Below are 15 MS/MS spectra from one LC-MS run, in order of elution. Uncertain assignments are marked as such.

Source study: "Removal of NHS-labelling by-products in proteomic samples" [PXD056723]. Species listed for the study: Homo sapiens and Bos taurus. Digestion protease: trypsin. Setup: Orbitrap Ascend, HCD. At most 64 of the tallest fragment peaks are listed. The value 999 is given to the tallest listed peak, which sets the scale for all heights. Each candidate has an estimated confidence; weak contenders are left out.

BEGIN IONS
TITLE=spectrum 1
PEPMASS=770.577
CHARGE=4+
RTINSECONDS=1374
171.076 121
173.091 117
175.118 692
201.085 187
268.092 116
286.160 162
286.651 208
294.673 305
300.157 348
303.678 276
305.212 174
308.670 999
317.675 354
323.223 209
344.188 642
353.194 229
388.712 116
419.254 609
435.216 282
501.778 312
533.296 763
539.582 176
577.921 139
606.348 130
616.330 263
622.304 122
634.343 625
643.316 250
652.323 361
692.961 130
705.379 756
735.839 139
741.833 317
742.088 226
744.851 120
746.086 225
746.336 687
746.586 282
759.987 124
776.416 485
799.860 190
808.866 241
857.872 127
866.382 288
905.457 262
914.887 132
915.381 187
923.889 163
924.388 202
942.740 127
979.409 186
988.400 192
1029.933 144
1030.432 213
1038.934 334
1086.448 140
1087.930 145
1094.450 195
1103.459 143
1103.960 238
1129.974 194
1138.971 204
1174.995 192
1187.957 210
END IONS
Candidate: (tmtpro)-NNTAAETEDDES(ph)DGEDRGGGTSGVRR
Chance of being right: 85%
Fragment annotation: y1 at 175.118 | y10 2+ at 501.778 | y13 2+ at 652.323 | y13 3+ at 435.216 | y20 2+ at 1087.930 | y22 2+ at 1187.957 | b1 at 419.254 | b2 at 533.296 | b3 at 634.343 | b4 at 705.379 | b5 at 776.416 | b6 at 905.457 | y13-H2O 2+ at 643.316 | y16-H3PO4 2+ at 808.866 | y17-H3PO4 2+ at 866.382 | y18-H3PO4 2+ at 923.889 | y20-H3PO4 2+ at 1038.934 | y21-H3PO4 2+ at 1103.459 | y22-H3PO4 2+ at 1138.971 | b3-H2O at 616.330 | a3 at 606.348 | precursor-H3PO4 4+ at 746.086 | int. TA at 173.091 | int. AE at 201.085 | intact tag at 305.212 | precursor-H3PO4 4+ isotope at 746.336 | precursor-H3PO4 4+ 2nd isotope at 746.586 | y18-H3PO4 2+ isotope at 924.388 | y21-H3PO4 2+ isotope at 1103.960

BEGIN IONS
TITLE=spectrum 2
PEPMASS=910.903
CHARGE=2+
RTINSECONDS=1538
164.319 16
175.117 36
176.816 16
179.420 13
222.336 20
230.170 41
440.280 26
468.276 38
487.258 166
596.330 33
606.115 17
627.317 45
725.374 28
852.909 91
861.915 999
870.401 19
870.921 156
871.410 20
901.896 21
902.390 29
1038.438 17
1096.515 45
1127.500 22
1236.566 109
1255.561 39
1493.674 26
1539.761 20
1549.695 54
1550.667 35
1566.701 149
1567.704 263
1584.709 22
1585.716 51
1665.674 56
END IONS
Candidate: (tmtpro)-YQEQGGEAS(ph)PQSR
Chance of being right: 99%
Fragment annotation: y1 at 175.117 | y4 at 487.258 | b1 at 468.276 | b2 at 596.330 | b3 at 725.374 | b7 at 1096.515 | y6-H3PO4 at 627.317 | y9-H3PO4 at 870.401 | y11-H3PO4 at 1127.500 | y12-H3PO4 at 1255.561 | b9-H3PO4 at 1236.566 | a1 at 440.280 | precursor-H3PO4 2+ at 861.915 | precursor-H2O 2+ at 901.896 | precursor-NH3 2+ at 902.390 | y9-H3PO4 isotope at 871.410

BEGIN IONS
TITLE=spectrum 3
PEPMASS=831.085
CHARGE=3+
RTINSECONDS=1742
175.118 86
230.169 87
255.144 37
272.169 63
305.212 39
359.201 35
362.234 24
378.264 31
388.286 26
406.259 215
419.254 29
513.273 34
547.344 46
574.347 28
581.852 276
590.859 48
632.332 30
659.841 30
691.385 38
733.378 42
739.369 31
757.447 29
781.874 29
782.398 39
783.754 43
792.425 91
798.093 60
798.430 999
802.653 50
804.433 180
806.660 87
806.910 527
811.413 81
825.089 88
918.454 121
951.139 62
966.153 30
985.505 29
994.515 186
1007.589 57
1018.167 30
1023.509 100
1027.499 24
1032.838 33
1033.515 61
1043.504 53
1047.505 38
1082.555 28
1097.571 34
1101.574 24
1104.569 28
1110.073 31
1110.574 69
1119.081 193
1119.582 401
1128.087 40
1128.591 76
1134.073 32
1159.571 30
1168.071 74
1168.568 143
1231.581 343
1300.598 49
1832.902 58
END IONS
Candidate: (tmtpro)-TPASK(tmtpro)S(ph)PSEGQTATTSPR
Chance of being right: 98%
Fragment annotation: y1 at 175.118 | y2 at 272.169 | y3 at 359.201 | y6 at 632.332 | y7 at 733.378 | y9 at 918.454 | y10 at 1047.505 | y12 at 1231.581 | y17 2+ at 1043.504 | b1 at 406.259 | b3 at 574.347 | b5 2+ at 547.344 | y2-NH3 at 255.144 | y13-H3PO4 at 1300.598 | y17-H3PO4 2+ at 994.515 | b6-H3PO4 2+ at 581.852 | b10-H2O 2+ at 806.910 | a1 at 378.264 | precursor-H3PO4 3+ at 798.430 | precursor-H2O 3+ at 825.089 | intact tag at 305.212

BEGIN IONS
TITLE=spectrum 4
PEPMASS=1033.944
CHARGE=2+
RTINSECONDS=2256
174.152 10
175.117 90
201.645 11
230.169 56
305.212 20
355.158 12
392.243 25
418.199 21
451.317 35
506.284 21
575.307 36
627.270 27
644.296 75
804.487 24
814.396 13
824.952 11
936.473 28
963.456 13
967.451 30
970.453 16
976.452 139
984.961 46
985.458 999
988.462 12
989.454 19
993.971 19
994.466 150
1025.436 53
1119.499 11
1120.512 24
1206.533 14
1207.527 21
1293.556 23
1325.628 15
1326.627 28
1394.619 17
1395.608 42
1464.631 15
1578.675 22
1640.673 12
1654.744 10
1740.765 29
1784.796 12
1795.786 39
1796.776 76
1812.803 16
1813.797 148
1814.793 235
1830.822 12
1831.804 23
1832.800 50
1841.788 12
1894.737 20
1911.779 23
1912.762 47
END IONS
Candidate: (tmtpro)-SNS(ph)TSSMSSGLPEQDR
Chance of being right: 95%
Fragment annotation: y1 at 175.117 | y3 at 418.199 | y5 at 644.296 | y7 at 814.396 | y9 at 988.462 | y10 at 1119.499 | y11 at 1206.533 | y12 at 1293.556 | y13 at 1394.619 | b1 at 392.243 | b2 at 506.284 | y5-NH3 at 627.270 | y9-H2O at 970.453 | b3-H3PO4 at 575.307 | b11-H3PO4 at 1325.628 | precursor-H3PO4 2+ at 984.961 | precursor-NH3 2+ at 1025.436 | intact tag at 305.212

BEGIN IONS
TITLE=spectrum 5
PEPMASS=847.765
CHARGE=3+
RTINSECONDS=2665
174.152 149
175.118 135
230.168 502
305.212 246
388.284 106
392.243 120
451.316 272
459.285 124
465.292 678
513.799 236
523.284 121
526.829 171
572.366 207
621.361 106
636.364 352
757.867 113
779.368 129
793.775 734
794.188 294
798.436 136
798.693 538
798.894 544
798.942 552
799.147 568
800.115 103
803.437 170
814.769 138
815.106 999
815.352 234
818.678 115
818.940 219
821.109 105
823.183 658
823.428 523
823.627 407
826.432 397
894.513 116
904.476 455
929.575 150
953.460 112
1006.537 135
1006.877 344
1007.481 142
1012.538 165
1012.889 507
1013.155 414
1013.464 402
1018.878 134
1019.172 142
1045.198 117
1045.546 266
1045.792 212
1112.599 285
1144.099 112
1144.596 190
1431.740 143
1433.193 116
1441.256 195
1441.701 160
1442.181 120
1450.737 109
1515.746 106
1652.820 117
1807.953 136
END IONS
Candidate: (tmtpro)-M(ox)ALPPQEDATAS(ph)PPRQK(tmtpro)
Chance of being right: 85%
Also possible: (tmtpro)-M(ox)ALPPQEDAT(ph)ASPPRQK(tmtpro) (5%)
Too few site-determining ions to place the modification firmly.
Fragment annotation (best match): y1 at 451.316 | y5 at 929.575 | y5 2+ at 465.292 | y14 2+ at 953.460 | b2 at 523.284 | b3 at 636.364 | y9-H3PO4 2+ at 621.361 | y14-H3PO4 at 1807.953 | y14-H3PO4 2+ at 904.476 | b2-CH4SO at 459.285 | b3-CH4SO at 572.366 | precursor-H3PO4 3+ at 815.106 | precursor-CH4SO 3+ at 826.432 | intact tag at 305.212

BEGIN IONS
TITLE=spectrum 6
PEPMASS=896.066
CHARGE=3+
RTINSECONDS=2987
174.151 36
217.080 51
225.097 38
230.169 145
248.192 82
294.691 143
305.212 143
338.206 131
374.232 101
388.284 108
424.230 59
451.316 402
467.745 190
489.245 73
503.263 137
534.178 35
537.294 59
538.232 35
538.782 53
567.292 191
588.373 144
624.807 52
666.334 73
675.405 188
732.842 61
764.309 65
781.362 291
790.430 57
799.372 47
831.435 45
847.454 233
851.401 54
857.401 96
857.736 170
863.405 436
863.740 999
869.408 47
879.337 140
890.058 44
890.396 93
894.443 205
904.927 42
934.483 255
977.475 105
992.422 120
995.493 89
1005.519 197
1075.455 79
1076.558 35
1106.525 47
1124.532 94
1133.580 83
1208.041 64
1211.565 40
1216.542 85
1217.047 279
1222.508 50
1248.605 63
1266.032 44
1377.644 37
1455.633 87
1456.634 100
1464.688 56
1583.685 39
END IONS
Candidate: (tmtpro)-S(ph)YEDLTESEDGAASGDSHK(tmtpro)
Chance of being right: 99%
Fragment annotation: y1 at 451.316 | y2 at 588.373 | y2 2+ at 294.691 | y3 at 675.405 | y3 2+ at 338.206 | y4 at 790.430 | y5 at 847.454 | y5 2+ at 424.230 | y6 at 934.483 | y6 2+ at 467.745 | y7 at 1005.519 | y7 2+ at 503.263 | y8 at 1076.558 | y8 2+ at 538.782 | y9 at 1133.580 | y9 2+ at 567.292 | y10 at 1248.605 | y10 2+ at 624.807 | y11 at 1377.644 | y12 at 1464.688 | y12 2+ at 732.842 | b3 at 764.309 | b4 at 879.337 | b5 at 992.422 | b7 at 1222.508 | b2-H3PO4 at 537.294 | b3-H3PO4 at 666.334 | b4-H3PO4 at 781.362 | b5-H3PO4 at 894.443 | b6-H3PO4 at 995.493 | b6-H2O at 1075.455 | b7-H3PO4 at 1124.532 | b8-H3PO4 at 1211.565 | b10-H3PO4 at 1455.633 | b12-H3PO4 at 1583.685 | precursor-H3PO4 3+ at 863.405 | precursor-H2O 3+ at 890.058 | precursor-NH3 3+ at 890.396 | int. ES at 217.080 | int. SH at 225.097 | intact tag at 305.212 | precursor-H3PO4 3+ isotope at 863.740 | b10-H3PO4 isotope at 1456.634

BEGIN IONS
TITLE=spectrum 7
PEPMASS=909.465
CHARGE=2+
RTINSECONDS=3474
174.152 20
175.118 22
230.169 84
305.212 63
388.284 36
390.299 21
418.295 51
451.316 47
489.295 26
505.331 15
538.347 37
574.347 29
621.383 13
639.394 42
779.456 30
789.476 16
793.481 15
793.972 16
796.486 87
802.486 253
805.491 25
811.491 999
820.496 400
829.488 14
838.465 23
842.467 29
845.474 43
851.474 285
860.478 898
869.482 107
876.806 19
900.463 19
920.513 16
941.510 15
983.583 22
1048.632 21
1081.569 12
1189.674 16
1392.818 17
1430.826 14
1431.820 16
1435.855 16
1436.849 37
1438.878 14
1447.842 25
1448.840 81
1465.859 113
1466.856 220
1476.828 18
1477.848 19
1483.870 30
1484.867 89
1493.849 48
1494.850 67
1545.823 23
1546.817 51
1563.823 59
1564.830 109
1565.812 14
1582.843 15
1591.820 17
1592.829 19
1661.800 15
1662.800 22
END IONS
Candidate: (tmtpro)-LSS(ph)LRAS(ph)TSK(tmtpro)
Chance of being right: 90%
Also possible: (tmtpro)-LS(ph)SLRAS(ph)TSK(tmtpro) (5%)
Too few site-determining ions to place the modification firmly.
Fragment annotation (best match): y1 at 451.316 | y2 at 538.347 | y3 at 639.394 | b1 at 418.295 | b2 at 505.331 | b5 at 941.510 | y3-H2O at 621.383 | y5-H3PO4 at 779.456 | y7-H3PO4 at 1048.632 | b3-H3PO4 at 574.347 | b7-H3PO4 at 1081.569 | a1 at 390.299 | precursor-H3PO4 2+ at 860.478 | precursor-H2O 2+ at 900.463 | intact tag at 305.212

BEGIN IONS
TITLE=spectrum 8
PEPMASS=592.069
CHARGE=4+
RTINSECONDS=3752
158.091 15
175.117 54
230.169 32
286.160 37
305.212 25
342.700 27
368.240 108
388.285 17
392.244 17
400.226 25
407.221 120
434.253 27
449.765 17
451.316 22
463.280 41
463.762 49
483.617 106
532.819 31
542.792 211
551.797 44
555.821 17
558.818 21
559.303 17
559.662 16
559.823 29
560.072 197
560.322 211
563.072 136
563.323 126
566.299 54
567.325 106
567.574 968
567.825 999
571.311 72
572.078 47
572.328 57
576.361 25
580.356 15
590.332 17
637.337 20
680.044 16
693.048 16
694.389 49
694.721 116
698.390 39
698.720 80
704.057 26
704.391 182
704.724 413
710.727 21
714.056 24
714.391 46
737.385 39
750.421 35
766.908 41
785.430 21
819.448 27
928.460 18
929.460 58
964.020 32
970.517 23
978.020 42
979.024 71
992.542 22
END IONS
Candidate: (tmtpro)-SALSSS(ph)LRDLSEAGK(tmtpro)R
Chance of being right: 60%
Also possible: (tmtpro)-SALS(ph)SSLRDLSEAGK(tmtpro)R (20%); (tmtpro)-SALSS(ph)SLRDLSEAGK(tmtpro)R (15%)
Too few site-determining ions to place the modification firmly.
Fragment annotation (best match): y1 at 175.117 | y4 2+ at 368.240 | y7 2+ at 532.819 | y8 2+ at 590.332 | y10 3+ at 483.617 | b1 at 392.244 | b2 at 463.280 | b3 at 576.361 | b5 at 750.421 | y1-NH3 at 158.091 | b6-H3PO4 at 819.448 | b12-H3PO4 2+ at 766.908 | precursor-H3PO4 4+ at 567.574 | intact tag at 305.212 | precursor-H3PO4 4+ isotope at 567.825

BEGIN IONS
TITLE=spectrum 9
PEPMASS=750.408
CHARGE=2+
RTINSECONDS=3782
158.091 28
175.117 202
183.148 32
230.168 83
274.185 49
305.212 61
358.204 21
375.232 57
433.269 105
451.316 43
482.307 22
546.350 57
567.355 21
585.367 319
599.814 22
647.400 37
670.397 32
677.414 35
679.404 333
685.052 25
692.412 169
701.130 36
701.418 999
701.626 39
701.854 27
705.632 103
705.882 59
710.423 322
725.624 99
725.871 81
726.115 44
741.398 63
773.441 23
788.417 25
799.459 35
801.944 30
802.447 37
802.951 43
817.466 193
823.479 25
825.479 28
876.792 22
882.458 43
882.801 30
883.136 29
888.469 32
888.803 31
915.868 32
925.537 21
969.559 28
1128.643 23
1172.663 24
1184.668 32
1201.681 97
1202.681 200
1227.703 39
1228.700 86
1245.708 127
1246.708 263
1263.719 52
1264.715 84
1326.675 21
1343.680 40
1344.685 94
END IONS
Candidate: (tmtpro)-QITTS(ph)PITVR
Chance of being right: 90%
Also possible: (tmtpro)-QITT(ph)SPITVR (5%)
Too few site-determining ions to place the modification firmly.
Fragment annotation (best match): y1 at 175.117 | y2 at 274.185 | y3 at 375.232 | y5 at 585.367 | b1 at 433.269 | b2 at 546.350 | b3 at 647.400 | y1-NH3 at 158.091 | y3-NH3 at 358.204 | y5-H2O at 567.355 | y9-H3PO4 at 969.559 | b5-H3PO4 at 817.466 | b8-H3PO4 at 1128.643 | precursor-H3PO4 2+ at 701.418 | precursor-H2O 2+ at 741.398 | intact tag at 305.212

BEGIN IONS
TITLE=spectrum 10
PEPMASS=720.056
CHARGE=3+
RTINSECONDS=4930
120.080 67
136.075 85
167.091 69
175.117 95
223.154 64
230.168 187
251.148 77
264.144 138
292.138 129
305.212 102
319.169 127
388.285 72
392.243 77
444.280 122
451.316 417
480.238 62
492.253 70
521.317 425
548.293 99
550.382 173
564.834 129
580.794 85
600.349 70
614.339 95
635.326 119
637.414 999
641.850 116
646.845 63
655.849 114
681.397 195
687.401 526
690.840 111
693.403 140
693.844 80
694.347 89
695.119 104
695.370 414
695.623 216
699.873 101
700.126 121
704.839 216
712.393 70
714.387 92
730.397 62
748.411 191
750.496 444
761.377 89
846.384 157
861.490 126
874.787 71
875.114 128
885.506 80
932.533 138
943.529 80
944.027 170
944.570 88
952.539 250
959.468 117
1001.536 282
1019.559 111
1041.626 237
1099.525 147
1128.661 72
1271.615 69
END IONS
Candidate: (tmtpro)-SSS(ph)SLLASPGHISVK(tmtpro)
Chance of being right: 45%
Also possible: (tmtpro)-SS(ph)SSLLASPGHISVK(tmtpro) (30%); (tmtpro)-SSSS(ph)LLASPGHISVK(tmtpro) (20%)
Too few site-determining ions to place the modification firmly.
Fragment annotation (best match): y1 at 451.316 | y2 at 550.382 | y3 at 637.414 | y4 at 750.496 | y5 2+ at 444.280 | y6 at 944.570 | y7 at 1041.626 | y7 2+ at 521.317 | y8 at 1128.661 | y8 2+ at 564.834 | y9 2+ at 600.349 | b1 at 392.243 | b5 at 846.384 | b6 at 959.468 | b10 at 1271.615 | b11 2+ at 704.839 | b12 2+ at 761.377 | b3-H3PO4 at 548.293 | b4-H3PO4 at 635.326 | b5-H3PO4 at 748.411 | b6-H3PO4 at 861.490 | b7-H3PO4 at 932.533 | b8-H3PO4 at 1019.559 | b8-H2O at 1099.525 | b11-H3PO4 2+ at 655.849 | b12-H3PO4 2+ at 712.393 | precursor-H3PO4 3+ at 687.401 | precursor-NH3 3+ at 714.387 | int. HI-CO at 223.154 | int. HI at 251.148 | int. PGH at 292.138 | int. PGHIS at 492.253 | intact tag at 305.212

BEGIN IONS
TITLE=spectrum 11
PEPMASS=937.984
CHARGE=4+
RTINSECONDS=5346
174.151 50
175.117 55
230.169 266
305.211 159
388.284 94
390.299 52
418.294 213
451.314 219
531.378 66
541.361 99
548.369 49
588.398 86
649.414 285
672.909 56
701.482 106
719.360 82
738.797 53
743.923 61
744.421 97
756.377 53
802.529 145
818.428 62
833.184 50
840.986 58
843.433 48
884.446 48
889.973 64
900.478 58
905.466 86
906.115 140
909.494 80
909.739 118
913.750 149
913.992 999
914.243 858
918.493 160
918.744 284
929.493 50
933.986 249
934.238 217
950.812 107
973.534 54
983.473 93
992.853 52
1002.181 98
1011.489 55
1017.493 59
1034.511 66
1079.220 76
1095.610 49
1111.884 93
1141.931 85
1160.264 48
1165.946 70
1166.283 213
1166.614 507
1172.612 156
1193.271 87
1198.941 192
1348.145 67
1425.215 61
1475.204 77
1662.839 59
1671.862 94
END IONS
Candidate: (tmtpro)-LLGLTPPEGGAGDRS(ph)EEEASSTEK(tmtpro)PTK(tmtpro)
Chance of being right: 30%
Also possible: (tmtpro)-LLGLTPPEGGAGDRSEEEAS(ph)STEK(tmtpro)PTK(tmtpro) (25%); (tmtpro)-LLGLTPPEGGAGDRSEEEASS(ph)TEK(tmtpro)PTK(tmtpro) (25%); (tmtpro)-LLGLTPPEGGAGDRSEEEASST(ph)EK(tmtpro)PTK(tmtpro) (5%)
Too few site-determining ions to place the modification firmly.
Fragment annotation (best match): y1 at 451.314 | y3 at 649.414 | y4 2+ at 541.361 | y14 3+ at 756.377 | b1 at 418.294 | b2 at 531.378 | b3 at 588.398 | b4 at 701.482 | b5 at 802.529 | y22-H3PO4 2+ at 1425.215 | a1 at 390.299 | intact tag at 305.211

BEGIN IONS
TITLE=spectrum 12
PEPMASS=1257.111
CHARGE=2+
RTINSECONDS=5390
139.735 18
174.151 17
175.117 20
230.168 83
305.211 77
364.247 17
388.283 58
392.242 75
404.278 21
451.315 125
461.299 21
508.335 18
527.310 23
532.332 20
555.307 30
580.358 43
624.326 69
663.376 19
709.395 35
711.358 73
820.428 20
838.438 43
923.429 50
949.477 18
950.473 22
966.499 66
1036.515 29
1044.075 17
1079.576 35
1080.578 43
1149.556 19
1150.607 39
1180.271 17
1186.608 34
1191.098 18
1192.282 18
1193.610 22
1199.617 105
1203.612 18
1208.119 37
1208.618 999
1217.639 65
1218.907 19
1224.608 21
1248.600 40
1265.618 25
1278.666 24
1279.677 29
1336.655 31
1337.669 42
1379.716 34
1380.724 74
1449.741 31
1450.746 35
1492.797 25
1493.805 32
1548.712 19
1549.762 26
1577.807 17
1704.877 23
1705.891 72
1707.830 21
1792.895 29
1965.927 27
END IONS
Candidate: (tmtpro)-SYS(ph)SPDITQAIQEEEK(tmtpro)
Chance of being right: 50%
Also possible: (tmtpro)-SYSS(ph)PDITQAIQEEEK(tmtpro) (50%)
Too few site-determining ions to place the modification firmly.
Fragment annotation (best match): y1 at 451.315 | y2 at 580.358 | y3 at 709.395 | y4 at 838.438 | y5 at 966.499 | y6 at 1079.576 | y7 at 1150.607 | y8 at 1278.666 | y9 at 1379.716 | y10 at 1492.797 | y12 at 1704.877 | b1 at 392.242 | b2 at 555.307 | y4-H2O at 820.428 | y5-NH3 at 949.477 | b3-H3PO4 at 624.326 | b4-H3PO4 at 711.358 | b6-H3PO4 at 923.429 | b7-H3PO4 at 1036.515 | b9-H3PO4 at 1265.618 | b10-H3PO4 at 1336.655 | b11-H3PO4 at 1449.741 | b12-H3PO4 at 1577.807 | a1 at 364.247 | a2 at 527.310 | precursor-H3PO4 2+ at 1208.119 | precursor-NH3 2+ at 1248.600 | intact tag at 305.211 | y5-NH3 isotope at 950.473 | y6 isotope at 1080.578 | y8 isotope at 1279.677 | b10-H3PO4 isotope at 1337.669 | b11-H3PO4 isotope at 1450.746 | y10 isotope at 1493.805

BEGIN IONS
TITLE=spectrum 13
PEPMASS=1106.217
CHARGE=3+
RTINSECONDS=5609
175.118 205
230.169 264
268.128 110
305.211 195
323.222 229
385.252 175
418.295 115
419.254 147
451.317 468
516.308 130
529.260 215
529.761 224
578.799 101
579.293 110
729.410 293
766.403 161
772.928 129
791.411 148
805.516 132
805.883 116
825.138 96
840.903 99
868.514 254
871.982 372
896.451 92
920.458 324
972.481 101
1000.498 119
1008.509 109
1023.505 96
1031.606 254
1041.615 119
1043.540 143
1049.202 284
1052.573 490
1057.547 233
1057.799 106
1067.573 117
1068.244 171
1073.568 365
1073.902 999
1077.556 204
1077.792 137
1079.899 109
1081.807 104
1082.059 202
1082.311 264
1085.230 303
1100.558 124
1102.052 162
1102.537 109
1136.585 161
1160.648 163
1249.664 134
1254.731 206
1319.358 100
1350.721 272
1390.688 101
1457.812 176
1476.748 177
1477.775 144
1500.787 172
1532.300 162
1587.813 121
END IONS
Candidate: (tmtpro)-NM(ox)TVEQLLTGS(ph)PTSPTVEPEK(tmtpro)PTR
Chance of being right: 85%
Fragment annotation: y1 at 175.118 | y4 at 805.516 | y6 at 1031.606 | y6 2+ at 516.308 | y7 at 1160.648 | y10 at 1457.812 | y10 2+ at 729.410 | y11 2+ at 772.928 | y13 2+ at 871.982 | b1 at 419.254 | b4 at 766.403 | b6 at 1023.505 | b7 at 1136.585 | b8 at 1249.664 | b9 at 1350.721 | y17-H2O 2+ at 1082.059 | b11-H3PO4 at 1476.748 | precursor-H3PO4 3+ at 1073.568 | precursor-NH3 3+ at 1100.558 | intact tag at 305.211 | precursor-H3PO4 3+ isotope at 1073.902

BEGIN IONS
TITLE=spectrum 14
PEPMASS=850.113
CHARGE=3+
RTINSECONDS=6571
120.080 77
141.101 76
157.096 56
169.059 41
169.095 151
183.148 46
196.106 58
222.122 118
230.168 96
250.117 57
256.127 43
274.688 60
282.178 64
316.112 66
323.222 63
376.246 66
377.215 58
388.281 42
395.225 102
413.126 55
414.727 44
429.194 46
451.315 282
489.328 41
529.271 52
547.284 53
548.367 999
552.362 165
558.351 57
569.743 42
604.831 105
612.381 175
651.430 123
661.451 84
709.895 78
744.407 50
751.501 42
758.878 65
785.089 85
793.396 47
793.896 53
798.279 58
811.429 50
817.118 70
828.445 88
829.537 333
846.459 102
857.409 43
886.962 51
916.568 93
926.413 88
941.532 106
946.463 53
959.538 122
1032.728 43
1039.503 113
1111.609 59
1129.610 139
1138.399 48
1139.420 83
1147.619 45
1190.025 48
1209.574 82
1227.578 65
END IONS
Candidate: (tmtpro)-ALS(ph)SGGSITS(ph)PPLSPALPK(tmtpro)
Chance of being right: 50%
Also possible: (tmtpro)-ALSS(ph)GGSITS(ph)PPLSPALPK(tmtpro) (15%); (tmtpro)-ALS(ph)SGGS(ph)ITSPPLSPALPK(tmtpro) (10%); (tmtpro)-ALSSGGS(ph)ITS(ph)PPLSPALPK(tmtpro) (5%)
Too few site-determining ions to place the modification firmly.
Fragment annotation (best match): y1 at 451.315 | y2 at 548.367 | y2 2+ at 274.688 | y3 at 661.451 | y5 at 829.537 | y6 at 916.568 | y9 2+ at 612.381 | y13 2+ at 846.459 | b1 at 376.246 | b2 at 489.328 | b3-H3PO4 at 558.351 | b7-H2O at 926.413 | b8-H3PO4 at 959.538 | b8-H2O at 1039.503 | b10-H3PO4 at 1227.578 | int. PA-CO at 141.101 | int. PA at 169.095 | int. SPA at 256.127 | int. PAL at 282.178 | int. PPLS at 395.225

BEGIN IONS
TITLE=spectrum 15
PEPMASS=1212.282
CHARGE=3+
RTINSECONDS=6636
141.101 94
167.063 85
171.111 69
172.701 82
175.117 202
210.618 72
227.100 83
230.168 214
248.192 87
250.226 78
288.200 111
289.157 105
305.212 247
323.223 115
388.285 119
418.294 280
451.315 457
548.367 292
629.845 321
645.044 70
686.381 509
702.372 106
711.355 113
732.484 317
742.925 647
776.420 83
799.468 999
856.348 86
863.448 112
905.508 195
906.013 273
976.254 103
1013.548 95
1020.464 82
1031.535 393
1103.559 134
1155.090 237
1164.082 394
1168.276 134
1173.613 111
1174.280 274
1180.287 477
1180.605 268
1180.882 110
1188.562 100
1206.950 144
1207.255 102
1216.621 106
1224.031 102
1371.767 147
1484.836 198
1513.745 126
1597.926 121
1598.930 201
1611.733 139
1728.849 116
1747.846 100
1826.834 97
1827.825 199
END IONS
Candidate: (tmtpro)-SFGDK(tmtpro)DLILPNGGTPAGTSS(ph)PASSSSLLNR
Chance of being right: 70%
Also possible: (tmtpro)-SFGDK(tmtpro)DLILPNGGTPAGTS(ph)SPASSSSLLNR (10%); (tmtpro)-SFGDK(tmtpro)DLILPNGGTPAGT(ph)SSPASSSSLLNR (5%)
Too few site-determining ions to place the modification firmly.
Fragment annotation (best match): y1 at 175.117 | y2 at 289.157 | y7 at 776.420 | y8 at 863.448 | y10 at 1031.535 | y16 at 1611.733 | y19 at 1826.834 | b4 at 711.355 | b6 2+ at 629.845 | b7 at 1371.767 | b7 2+ at 686.381 | b8 at 1484.836 | b8 2+ at 742.925 | b9 at 1597.926 | b9 2+ at 799.468 | y16-H3PO4 at 1513.745 | y19-H3PO4 at 1728.849 | intact tag at 305.212 | b9 isotope at 1598.930 | y19 isotope at 1827.825